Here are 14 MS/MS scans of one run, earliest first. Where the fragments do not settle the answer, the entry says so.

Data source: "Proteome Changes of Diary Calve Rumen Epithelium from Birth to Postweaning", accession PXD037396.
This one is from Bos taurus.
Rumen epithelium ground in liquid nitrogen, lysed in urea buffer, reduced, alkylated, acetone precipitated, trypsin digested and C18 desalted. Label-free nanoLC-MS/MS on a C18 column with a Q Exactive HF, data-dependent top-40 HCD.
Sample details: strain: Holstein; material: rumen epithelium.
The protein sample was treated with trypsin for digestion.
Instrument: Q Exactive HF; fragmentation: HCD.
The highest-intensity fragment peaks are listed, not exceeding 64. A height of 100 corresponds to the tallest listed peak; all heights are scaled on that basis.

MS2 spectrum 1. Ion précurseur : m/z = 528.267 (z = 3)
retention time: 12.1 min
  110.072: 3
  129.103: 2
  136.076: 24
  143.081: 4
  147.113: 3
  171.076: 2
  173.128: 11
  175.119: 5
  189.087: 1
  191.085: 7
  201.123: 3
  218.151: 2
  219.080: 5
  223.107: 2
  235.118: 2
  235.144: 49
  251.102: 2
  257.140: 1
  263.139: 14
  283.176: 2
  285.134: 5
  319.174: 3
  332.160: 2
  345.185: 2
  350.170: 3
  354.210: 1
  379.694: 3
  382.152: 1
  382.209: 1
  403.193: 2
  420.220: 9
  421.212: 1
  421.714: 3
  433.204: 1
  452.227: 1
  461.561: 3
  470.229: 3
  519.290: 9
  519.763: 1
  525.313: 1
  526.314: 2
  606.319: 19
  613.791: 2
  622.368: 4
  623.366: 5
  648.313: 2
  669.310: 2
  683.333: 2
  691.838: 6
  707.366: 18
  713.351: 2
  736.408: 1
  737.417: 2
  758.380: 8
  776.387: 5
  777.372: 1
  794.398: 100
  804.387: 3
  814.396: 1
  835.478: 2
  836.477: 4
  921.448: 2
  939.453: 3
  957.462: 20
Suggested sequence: unassigned

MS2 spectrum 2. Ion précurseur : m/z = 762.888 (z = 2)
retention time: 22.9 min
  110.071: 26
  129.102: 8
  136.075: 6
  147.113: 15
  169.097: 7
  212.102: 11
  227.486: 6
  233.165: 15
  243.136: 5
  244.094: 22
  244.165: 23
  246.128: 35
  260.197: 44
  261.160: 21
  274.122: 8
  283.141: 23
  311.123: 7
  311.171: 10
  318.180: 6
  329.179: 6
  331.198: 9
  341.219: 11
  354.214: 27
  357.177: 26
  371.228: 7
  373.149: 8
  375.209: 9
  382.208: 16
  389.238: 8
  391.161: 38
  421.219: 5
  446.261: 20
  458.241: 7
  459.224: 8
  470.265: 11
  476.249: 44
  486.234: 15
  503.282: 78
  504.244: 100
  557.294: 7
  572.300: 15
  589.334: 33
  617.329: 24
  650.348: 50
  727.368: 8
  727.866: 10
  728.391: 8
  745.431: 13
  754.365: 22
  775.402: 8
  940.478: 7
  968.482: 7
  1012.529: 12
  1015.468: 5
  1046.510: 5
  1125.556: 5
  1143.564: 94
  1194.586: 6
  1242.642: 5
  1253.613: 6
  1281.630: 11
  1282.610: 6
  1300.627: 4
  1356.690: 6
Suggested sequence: APNVPAAEPVPESPK + a sodium ion in place of a proton (+21.982 Da) (site open) (prob. 90%)
Peak assignments: 129.102 y1-H2O, 147.113 y1, 169.097 b2, 244.165 y2, 283.141 b3, 311.171 PNV internal, 331.198 y3, 354.214 a4, 382.208 b4, 391.161 PAAE[+21.9819] internal, 557.294 y5, 727.368 y14++, 727.866 y14++ isotope, 754.365 prec-NH3++, 968.482 b10, 1046.510 y10, 1125.556 y11-H2O, 1143.564 y11, 1194.586 b12, 1242.642 y12, 1356.690 y13

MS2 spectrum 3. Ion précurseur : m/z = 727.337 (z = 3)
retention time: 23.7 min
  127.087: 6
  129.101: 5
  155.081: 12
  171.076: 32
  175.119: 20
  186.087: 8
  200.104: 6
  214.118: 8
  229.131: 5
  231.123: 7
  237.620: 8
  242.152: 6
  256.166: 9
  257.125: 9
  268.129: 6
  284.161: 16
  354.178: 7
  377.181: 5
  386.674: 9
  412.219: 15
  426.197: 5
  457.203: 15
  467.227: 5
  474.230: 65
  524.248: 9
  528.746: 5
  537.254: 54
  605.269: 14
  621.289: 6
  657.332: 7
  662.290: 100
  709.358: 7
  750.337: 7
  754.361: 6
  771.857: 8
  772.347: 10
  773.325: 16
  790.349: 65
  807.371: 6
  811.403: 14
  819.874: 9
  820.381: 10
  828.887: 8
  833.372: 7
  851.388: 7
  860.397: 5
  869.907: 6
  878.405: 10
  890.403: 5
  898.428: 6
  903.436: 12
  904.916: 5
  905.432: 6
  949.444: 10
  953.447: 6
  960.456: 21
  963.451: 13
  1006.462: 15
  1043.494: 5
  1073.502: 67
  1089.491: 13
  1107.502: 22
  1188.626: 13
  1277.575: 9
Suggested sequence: GAAGPP[+15.9949]GPP[+15.9949]GSAGTP[+15.9949]GLQGMP[+15.9949]GER (prob. 70%)
Peak assignments: 127.087 GP-CO internal, 155.081 GP internal, 171.076 P[+15.9949]G internal, 175.119 y1, 186.087 QG internal, 200.104 b3, 229.131 a4, 237.620 y4++, 242.152 LQ internal, 257.125 b4, 268.129 GPP[+15.9949] internal, 284.161 P[+15.9949]GL internal, 354.178 b5, 386.674 y7-H2O++, 412.219 P[+15.9949]GLQ internal, 426.197 PP[+15.9949]GSA internal, 457.203 y4-NH3, 467.227 b6, 474.230 y4, 524.248 b7, 528.746 y10-NH3++, 537.254 y10++, 605.269 y5, 621.289 b8, 662.290 y6, 771.857 y16-NH3++, 772.347 y7-H2O, 773.325 y7-NH3, 790.349 y7, 819.874 y17-H2O++, 820.381 y17-NH3++, 828.887 y17++, 860.397 b11-H2O, 878.405 b11, 903.436 y8, 904.916 y19-H2O++, 949.444 b12, 953.447 y20-H2O++, 960.456 y9, 1006.462 b13, 1073.502 y10, 1089.491 b14-H2O, 1107.502 b14, 1277.575 b16

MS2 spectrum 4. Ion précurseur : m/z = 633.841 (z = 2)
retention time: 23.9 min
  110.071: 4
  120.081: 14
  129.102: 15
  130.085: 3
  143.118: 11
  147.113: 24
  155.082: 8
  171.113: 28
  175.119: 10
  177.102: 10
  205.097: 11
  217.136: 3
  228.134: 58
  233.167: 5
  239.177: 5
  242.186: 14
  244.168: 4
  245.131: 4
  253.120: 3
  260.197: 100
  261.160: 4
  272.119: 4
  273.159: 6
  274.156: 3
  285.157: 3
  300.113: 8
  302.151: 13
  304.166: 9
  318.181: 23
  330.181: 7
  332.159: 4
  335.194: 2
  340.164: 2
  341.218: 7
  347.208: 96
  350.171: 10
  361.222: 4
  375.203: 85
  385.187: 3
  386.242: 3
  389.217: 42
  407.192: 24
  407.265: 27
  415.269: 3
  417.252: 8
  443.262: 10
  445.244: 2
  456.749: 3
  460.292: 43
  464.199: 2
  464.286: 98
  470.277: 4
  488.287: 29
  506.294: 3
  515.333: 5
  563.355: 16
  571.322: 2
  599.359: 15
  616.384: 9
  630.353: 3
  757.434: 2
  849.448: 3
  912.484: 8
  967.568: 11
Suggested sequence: unidentified

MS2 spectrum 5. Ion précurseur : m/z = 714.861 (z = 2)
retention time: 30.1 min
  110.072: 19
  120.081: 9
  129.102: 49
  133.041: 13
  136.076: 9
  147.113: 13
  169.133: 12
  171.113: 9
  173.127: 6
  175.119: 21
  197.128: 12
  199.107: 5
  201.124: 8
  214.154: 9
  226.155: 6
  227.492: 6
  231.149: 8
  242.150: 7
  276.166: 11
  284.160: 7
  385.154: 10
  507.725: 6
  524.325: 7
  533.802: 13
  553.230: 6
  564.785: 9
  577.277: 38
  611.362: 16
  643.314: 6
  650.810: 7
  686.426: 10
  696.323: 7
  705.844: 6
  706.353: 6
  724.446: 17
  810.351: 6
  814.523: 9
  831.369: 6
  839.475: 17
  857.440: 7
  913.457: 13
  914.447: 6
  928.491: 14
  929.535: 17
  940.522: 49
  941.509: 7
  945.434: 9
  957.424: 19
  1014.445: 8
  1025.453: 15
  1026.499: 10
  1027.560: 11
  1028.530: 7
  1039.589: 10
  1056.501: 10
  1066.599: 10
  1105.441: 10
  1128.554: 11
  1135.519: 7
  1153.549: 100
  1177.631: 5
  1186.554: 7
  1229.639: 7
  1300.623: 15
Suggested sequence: QLC[+57.0215]LC[+57.0215]VEQHLK as its M+1 isotope (prob. 45%)
Peak assignments: 110.072 H immonium, 129.102 y1-H2O, 133.041 C(cam) immonium, 147.113 y1, 214.154 a2, 242.150 b2, 385.154 b3-NH3, 705.844 prec-NH3++, 913.457 y7, 1014.445 b8-NH3, 1186.554 y9

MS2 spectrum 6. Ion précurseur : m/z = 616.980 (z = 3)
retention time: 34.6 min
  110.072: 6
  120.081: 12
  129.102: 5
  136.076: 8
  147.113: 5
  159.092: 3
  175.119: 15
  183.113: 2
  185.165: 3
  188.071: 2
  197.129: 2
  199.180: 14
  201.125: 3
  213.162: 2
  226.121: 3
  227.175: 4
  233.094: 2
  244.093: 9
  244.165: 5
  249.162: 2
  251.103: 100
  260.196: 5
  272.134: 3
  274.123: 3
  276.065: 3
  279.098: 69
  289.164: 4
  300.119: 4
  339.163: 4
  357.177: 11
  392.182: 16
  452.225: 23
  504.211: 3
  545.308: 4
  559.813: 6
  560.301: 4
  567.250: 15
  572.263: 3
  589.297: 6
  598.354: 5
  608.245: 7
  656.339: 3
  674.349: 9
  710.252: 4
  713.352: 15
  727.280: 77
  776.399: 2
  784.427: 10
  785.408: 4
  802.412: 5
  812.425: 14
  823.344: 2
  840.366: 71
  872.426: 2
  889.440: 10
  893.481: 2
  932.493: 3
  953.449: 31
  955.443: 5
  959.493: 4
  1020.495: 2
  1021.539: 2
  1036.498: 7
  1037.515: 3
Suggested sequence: RQELEGVFSQEEQLR as its M+1 isotope (prob. 99%)
Share of listed intensity explained: 18%; Bond coverage: 8 of 14; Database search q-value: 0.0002
Peak assignments: 120.081 F immonium, 175.119 y1, 357.177 b6++, 545.308 y4, 656.339 b5, 674.349 y5, 713.352 b6, 784.427 a7, 802.412 y6, 812.425 b7, 872.426 y7-NH3, 889.440 y7, 959.493 b8, 1036.498 y8

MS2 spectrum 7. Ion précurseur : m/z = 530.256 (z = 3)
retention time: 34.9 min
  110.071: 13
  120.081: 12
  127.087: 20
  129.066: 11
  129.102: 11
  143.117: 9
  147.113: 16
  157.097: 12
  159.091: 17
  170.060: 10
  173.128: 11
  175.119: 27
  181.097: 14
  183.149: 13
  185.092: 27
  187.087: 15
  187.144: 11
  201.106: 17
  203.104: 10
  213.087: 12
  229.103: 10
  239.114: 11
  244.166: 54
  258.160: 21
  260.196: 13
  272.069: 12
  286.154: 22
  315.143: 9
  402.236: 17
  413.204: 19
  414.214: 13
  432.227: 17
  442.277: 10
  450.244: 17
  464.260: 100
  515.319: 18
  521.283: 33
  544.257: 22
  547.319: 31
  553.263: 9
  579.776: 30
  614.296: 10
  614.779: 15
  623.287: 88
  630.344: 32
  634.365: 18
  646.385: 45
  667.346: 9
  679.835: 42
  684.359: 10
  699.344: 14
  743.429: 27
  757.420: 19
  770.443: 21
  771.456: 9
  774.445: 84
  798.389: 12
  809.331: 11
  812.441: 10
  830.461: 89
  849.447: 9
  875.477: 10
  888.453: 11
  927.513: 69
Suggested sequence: ETISASSEQLAQFR with a sodium ion in place of a proton (+21.982 Da); the site is not settled (prob. 90%)
Peak assignments: 120.081 F immonium, 175.119 y1, 203.104 a2, 213.087 b2-H2O, 413.204 b4-H2O, 450.244 y3, 521.283 y4, 544.257 y9++, 579.776 y10++, 614.296 y11-H2O++, 614.779 y11-NH3++, 623.287 y11++, 634.365 y5, 679.835 y12++, 809.331 b8-H2O

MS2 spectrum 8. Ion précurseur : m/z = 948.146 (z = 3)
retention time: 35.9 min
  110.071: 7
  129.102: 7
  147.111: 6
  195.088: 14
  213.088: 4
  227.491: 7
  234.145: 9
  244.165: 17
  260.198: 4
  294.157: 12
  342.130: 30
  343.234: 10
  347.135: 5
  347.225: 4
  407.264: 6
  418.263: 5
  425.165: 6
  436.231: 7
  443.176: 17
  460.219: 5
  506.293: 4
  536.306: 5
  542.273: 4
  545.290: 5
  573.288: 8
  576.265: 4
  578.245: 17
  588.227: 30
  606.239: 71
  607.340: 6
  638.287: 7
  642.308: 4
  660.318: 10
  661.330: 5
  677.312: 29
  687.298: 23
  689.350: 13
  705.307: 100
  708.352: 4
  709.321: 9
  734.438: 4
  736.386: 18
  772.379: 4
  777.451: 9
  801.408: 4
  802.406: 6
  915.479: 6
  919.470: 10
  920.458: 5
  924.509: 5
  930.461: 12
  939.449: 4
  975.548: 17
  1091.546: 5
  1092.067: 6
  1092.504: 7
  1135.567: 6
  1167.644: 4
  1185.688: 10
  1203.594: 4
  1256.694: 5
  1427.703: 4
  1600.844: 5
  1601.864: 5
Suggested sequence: GQLHHSPGEETKLEMDKFPYVALSK as its M+1 isotope (prob. 90%)
Share of listed intensity explained: 15%; Bond coverage: 12 of 24; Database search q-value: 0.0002
Peak assignments: 110.071 H immonium, 129.102 y1-H2O, 147.111 y1, 234.145 y2, 347.225 y3, 418.263 y4, 436.231 b4, 545.290 a5, 573.288 b5, 642.308 b6-H2O, 660.318 b6, 772.379 b14++, 777.451 y7, 924.509 y8, 1091.546 y19++, 1167.644 y10, 1203.594 y21++, 1427.703 y12

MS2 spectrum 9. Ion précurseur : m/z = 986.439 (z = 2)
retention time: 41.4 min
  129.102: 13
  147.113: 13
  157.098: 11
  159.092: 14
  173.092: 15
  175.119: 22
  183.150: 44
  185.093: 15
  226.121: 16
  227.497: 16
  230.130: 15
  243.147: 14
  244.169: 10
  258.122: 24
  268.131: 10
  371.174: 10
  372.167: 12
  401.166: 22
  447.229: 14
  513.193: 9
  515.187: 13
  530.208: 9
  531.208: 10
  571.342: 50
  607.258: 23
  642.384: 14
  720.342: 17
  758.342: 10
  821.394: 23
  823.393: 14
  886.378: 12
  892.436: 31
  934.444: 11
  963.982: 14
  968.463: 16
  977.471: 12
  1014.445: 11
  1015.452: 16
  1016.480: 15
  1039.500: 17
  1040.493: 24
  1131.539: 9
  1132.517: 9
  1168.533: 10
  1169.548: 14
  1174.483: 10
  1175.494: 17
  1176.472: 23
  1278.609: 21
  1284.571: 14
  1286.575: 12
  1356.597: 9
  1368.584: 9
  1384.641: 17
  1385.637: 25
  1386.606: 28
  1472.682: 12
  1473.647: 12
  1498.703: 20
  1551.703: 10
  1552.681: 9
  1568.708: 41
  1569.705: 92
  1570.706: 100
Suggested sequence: TAN[+0.9840]DAGYFDNEMAPVEVK (prob. 95%)
Share of listed intensity explained: 32%; Bond coverage: 9 of 17; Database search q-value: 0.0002
Peak assignments: 129.102 y1-H2O, 147.113 y1, 173.092 b2, 513.193 b6-H2O, 531.208 b6, 571.342 y5, 642.384 y6, 1131.539 y10, 1278.609 y11, 1498.703 y13, 1551.703 y14-H2O, 1552.681 y14-NH3, 1569.705 y14, 1570.706 y14 isotope

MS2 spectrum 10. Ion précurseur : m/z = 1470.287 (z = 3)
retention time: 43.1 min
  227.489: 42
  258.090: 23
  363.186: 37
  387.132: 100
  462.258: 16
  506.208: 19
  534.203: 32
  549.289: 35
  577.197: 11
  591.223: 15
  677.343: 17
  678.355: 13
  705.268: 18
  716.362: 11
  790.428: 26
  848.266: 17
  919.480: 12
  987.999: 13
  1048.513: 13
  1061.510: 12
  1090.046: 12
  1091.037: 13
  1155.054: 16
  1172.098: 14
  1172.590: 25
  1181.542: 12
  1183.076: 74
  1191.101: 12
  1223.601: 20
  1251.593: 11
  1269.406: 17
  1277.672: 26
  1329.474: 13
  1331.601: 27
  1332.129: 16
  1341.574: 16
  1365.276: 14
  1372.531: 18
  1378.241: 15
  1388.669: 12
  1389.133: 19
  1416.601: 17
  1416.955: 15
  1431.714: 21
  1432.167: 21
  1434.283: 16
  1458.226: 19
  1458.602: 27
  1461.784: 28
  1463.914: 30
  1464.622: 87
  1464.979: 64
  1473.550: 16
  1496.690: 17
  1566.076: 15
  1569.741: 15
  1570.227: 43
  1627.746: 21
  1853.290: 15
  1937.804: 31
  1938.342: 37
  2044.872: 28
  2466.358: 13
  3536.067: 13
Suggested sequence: C[+57.0215]PEFGNC[+57.0215]C[+57.0215]EDFESLC[+57.0215]GHEGFSHSSDAITKEELQSVSEK as its M+2 isotope (prob. 99%)
Share of listed intensity explained: 39%; Bond coverage: 20 of 37; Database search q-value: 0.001
Peak assignments: 258.090 b2, 363.186 y3, 387.132 b3, 462.258 y4, 506.208 a4, 534.203 b4, 549.289 y5, 591.223 b5, 677.343 y6, 705.268 b6, 790.428 y7, 848.266 b7-NH3, 919.480 y8, 987.999 y18++, 1048.513 y9, 1061.510 y19++, 1090.046 y20++, 1251.593 y23++, 1269.406 b10, 1277.672 y11, 1331.601 y24++, 1461.784 y13, 1463.914 prec-NH3+++, 1473.550 b25++, 1569.741 y28++

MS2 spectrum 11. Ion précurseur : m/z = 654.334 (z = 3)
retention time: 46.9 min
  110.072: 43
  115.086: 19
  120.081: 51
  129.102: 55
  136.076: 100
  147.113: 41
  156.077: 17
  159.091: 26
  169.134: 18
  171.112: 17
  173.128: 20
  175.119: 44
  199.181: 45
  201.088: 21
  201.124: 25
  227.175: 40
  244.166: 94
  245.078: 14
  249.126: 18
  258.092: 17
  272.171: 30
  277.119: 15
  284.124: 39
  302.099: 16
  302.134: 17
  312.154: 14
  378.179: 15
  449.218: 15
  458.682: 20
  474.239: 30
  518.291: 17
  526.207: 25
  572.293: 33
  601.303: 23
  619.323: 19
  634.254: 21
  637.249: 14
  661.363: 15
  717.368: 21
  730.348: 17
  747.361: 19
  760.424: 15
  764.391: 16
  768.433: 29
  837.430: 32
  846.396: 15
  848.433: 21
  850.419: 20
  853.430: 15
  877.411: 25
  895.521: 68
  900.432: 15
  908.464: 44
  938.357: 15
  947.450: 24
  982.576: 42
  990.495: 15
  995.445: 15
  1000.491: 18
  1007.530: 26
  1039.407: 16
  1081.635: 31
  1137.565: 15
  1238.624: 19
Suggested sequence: PC[+57.0215]SALLKDDITQAVAC[+57.0215]AK (prob. 85%)
Share of listed intensity explained: 14%; Bond coverage: 7 of 17; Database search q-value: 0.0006
Peak assignments: 129.102 y1-H2O, 147.113 y1, 201.124 y2-NH3, 258.092 b2, 378.179 y3, 449.218 y4, 619.323 y6, 730.348 y7-NH3, 848.433 y8, 1000.491 b9

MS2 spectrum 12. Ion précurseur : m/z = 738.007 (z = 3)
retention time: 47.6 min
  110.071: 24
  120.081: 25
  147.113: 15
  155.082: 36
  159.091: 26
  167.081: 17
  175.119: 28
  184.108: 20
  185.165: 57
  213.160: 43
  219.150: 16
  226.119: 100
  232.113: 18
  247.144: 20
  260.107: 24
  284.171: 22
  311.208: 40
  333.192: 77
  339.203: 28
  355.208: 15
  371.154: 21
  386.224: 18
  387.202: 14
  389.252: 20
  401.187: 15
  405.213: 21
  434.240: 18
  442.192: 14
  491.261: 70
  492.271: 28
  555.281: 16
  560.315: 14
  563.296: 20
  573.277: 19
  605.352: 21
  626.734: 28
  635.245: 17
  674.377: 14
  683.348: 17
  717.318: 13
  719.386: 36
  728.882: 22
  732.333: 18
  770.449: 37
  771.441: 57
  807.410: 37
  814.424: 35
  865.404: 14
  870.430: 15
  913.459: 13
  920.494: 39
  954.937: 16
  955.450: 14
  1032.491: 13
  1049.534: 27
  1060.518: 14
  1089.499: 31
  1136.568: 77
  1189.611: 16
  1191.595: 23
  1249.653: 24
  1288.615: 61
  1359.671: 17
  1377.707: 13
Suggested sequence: QMVGQVNVEMDATPGIDLTR, carrying a calcium ion in place of two protons (+37.947 Da) at an undetermined site (prob. 40%)
Peak assignments: 175.119 y1, 232.113 a2, 260.107 b2, 386.224 y7++, 389.252 y3, 674.377 y6, 732.333 prec-NH3+++, 771.441 y7, 1189.611 y11

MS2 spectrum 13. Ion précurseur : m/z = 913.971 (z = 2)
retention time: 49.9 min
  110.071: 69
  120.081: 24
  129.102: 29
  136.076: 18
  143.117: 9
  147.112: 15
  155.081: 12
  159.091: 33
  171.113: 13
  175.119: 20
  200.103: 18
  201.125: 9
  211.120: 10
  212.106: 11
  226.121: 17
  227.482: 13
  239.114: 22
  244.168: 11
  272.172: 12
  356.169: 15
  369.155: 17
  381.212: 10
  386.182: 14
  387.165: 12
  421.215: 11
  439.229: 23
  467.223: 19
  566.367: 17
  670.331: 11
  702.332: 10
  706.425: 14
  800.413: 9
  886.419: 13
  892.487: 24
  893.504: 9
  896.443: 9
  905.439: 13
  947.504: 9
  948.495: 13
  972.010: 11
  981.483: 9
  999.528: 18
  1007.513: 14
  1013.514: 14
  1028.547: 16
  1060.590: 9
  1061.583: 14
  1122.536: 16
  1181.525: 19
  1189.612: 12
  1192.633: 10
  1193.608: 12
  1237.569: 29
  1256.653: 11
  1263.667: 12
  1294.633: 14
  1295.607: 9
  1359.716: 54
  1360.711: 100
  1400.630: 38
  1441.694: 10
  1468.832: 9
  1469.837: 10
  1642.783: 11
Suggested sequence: LDTHPAMITVLEMGAAR as its M+1 isotope (prob. 75%)
Peak assignments: 110.071 H immonium, 175.119 y1, 201.125 a2, 439.229 a4, 467.223 b4, 947.504 y9, 1060.590 y10, 1192.633 b11, 1359.716 y13, 1360.711 y13 isotope

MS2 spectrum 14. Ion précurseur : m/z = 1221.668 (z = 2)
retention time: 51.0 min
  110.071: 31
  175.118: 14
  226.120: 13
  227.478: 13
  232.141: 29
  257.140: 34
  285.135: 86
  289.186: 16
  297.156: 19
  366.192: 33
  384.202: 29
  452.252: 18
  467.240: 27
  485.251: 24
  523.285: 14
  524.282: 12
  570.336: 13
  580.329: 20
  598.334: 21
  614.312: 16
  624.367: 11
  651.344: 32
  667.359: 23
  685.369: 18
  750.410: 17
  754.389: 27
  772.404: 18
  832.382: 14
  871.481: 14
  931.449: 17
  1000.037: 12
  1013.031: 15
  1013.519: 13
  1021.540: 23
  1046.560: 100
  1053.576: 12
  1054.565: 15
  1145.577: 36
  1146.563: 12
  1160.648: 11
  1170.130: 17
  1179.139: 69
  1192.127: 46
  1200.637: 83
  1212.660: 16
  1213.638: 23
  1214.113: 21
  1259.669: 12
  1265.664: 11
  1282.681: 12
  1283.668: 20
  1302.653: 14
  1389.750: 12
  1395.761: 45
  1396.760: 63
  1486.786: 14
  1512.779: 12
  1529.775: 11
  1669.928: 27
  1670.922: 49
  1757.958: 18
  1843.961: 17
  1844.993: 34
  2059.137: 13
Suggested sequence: HFVTISSPLATQ[+0.9840]IPQAVGAAYAAK (prob. 35%); alternatively HFVTISSPLATQIPQ[+0.9840]AVGAAYAAK (prob. 10%); alternatively HFVTISSPLATQIPQAVGAAYAAK as its M+1 isotope (prob. 5%)
Peak assignments, taking the likeliest candidate: 110.071 H immonium, 226.120 PQ internal, 257.140 a2, 285.135 b2, 289.186 y3, 297.156 PQA internal, 366.192 b3-H2O, 384.202 b3, 452.252 y4, 467.240 b4-H2O, 485.251 b4, 523.285 y5, 524.282 PQAVGA internal, 580.329 y12++, 598.334 b5, 651.344 y7, 667.359 b6-H2O, 685.369 b6, 750.410 y8, 754.389 b7-H2O, 772.404 b7, 1021.540 y21-NH3++, 1046.560 y11, 1053.576 b10, 1212.660 prec-H2O++, 1265.664 b12-H2O, 1283.668 b12, 1389.750 y14, 1396.760 b13, 1670.922 y17, 1757.958 y18, 1844.993 y19, 2059.137 y21